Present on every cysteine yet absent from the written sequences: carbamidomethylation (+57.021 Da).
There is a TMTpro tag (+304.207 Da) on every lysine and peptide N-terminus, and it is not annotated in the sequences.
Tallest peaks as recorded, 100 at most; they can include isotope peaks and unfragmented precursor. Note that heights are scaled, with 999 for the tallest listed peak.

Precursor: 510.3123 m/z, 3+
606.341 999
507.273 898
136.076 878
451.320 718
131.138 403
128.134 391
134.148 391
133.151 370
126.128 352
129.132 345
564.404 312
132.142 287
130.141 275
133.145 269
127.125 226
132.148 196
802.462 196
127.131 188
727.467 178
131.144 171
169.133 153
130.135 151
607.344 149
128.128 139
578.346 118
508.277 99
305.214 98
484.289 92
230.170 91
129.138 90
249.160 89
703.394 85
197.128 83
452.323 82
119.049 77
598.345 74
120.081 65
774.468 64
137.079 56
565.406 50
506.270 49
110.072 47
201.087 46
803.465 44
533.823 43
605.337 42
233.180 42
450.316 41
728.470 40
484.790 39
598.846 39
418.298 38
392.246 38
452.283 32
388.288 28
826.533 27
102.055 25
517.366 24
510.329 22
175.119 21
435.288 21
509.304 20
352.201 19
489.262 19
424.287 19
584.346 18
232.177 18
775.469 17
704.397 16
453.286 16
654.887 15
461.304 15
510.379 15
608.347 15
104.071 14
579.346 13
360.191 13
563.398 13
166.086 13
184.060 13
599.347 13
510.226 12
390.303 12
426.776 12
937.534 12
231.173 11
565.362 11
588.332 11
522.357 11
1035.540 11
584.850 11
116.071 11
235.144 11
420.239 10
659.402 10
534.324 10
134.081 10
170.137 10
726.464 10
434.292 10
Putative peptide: SDVPVYLK
How sure: secure, 99%
Calculated monoisotopic mass: 1527.9158 Da
Error: -0.5 ppm
Intensity explained: 87%
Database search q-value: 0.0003
Protein: Centrosomal protein of 170 kDa (CEP170, Q5SW79)
Labelled peaks:
tag reporter	126.128
tag reporter	127.125
tag reporter	127.131
tag reporter	128.128
tag reporter	128.134
tag reporter	129.132
tag reporter	129.138
tag reporter	130.135
tag reporter	130.141
tag reporter	131.138
tag reporter	131.144
tag reporter	132.142
tag reporter	132.148
tag reporter	133.145
tag reporter	133.151
tag reporter	134.148
imm Y	136.076
imm Y isotope	137.079
int. VP-CO	169.133
int. VP-CO isotope	170.137
int. VP	197.128
whole tag	305.214
int. PVY	360.191
b(1)	392.246
y(1)-NH3	434.292
y(1)	451.320
y(1) isotope	452.323
b(2)-H2O	489.262
b(2)	507.273
b(2) isotope	508.277
y(2)	564.404
y(2) isotope	565.406
a(3)	578.346
a(3) isotope	579.346
b(3)-H2O	588.332
b(3)	606.341
b(3) isotope	607.344
b(3) 2nd isotope	608.347
b(4)	703.394
b(4) isotope	704.397
y(3)	727.467
y(3) isotope	728.470
a(5)	774.468
a(5) isotope	775.469
b(5)	802.462
b(5) isotope	803.465
y(4)	826.533

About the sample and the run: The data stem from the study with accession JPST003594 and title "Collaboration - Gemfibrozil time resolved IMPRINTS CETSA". The analysed material came from Homo sapiens. enzyme=trypsin. Acquired on Q Exactive with HCD.